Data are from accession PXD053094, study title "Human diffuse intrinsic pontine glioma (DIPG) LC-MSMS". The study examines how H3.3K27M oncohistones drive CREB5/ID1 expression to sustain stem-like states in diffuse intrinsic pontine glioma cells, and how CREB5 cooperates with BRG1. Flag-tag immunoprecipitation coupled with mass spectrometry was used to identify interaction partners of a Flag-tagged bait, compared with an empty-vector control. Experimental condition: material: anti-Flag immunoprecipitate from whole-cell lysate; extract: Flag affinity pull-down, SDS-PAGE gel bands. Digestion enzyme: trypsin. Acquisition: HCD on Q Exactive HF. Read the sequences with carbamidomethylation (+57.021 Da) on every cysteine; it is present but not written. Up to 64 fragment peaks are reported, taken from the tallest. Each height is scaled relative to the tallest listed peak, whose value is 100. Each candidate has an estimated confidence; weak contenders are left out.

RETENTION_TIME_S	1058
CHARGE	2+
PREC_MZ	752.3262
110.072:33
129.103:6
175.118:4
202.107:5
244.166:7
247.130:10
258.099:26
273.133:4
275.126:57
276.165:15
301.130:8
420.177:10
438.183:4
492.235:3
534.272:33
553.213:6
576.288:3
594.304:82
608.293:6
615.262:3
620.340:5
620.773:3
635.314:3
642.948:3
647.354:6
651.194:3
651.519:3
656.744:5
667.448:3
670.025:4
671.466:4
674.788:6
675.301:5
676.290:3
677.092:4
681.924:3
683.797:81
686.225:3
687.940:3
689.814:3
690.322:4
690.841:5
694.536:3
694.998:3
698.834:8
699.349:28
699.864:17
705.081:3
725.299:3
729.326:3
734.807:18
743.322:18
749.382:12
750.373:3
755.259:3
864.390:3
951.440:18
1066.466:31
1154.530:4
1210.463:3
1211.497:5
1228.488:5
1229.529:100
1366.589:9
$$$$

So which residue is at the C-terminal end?
Arginine [R].

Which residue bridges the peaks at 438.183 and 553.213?
Difference 115.030, in line with aspartate (D) (residue mass 115.027).

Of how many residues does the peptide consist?
It has 12 residues.

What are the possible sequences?
HHYDSDEKSETR
Est. probability: 99%

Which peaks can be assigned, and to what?
175.118 (y1); 276.165 (y2); 492.235 (y4); 620.340 (y5); 749.382 (y6); 864.390 (y7); 951.440 (y8); 1066.466 (y9); 1229.529 (y10); 615.262 (y10²⁺); 1366.589 (y11); 683.797 (y11²⁺); 275.126 (b2); 438.183 (b3); 553.213 (b4); 755.259 (b6); 1228.488 (b10); 1211.497 (y10-H2O); 674.788 (y11-H2O²⁺); 420.177 (b3-H2O); 1210.463 (b10-H2O); 247.130 (a2); 743.322 (prec-H2O²⁺); 273.133 (HY-CO internal); 301.130 (HY internal); 110.072 (H immonium)

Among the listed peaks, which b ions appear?
b2, b3, b4, b6 and b10.

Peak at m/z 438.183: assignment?
m/z 438.183 is identified as b3, representing the first 3 residues (HHY), charge 1+.

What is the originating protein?
ATP-dependent RNA helicase DDX50 (DDX50, Q9BQ39), residues 37 to 48.

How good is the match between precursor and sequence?
Taking 752.3266 as the calculated m/z, the error equals -0.5 ppm.